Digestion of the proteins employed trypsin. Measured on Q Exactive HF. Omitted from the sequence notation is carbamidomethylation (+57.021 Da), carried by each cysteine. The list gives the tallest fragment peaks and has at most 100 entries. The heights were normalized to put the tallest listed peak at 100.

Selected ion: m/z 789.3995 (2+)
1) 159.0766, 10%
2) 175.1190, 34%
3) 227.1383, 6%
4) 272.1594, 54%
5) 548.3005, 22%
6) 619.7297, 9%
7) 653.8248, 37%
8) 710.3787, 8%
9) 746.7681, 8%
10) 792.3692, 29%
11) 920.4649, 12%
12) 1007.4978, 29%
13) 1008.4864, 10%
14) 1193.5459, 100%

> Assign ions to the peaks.
y10: 1193.55
b3: 272.16
y11^2+: 653.82
y1: 175.12
y8: 1007.50
y6: 792.37
y4: 548.30
y7: 920.46
b2: 159.08

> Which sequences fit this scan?
TGLIGESKEDNMKR
How sure: almost certain

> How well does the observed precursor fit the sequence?
With a calculated m/z of 789.4012, the error comes to -2.2 ppm.

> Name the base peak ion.
The ion y10 accounts for m/z 1193.5459: the last 10 residues (GESKEDNMKR), charge 1+.

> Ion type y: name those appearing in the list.
y1, y4, y6, y7, y8, y10 and y11.

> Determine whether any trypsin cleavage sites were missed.
Yes: after K8 and K13 (2 in all).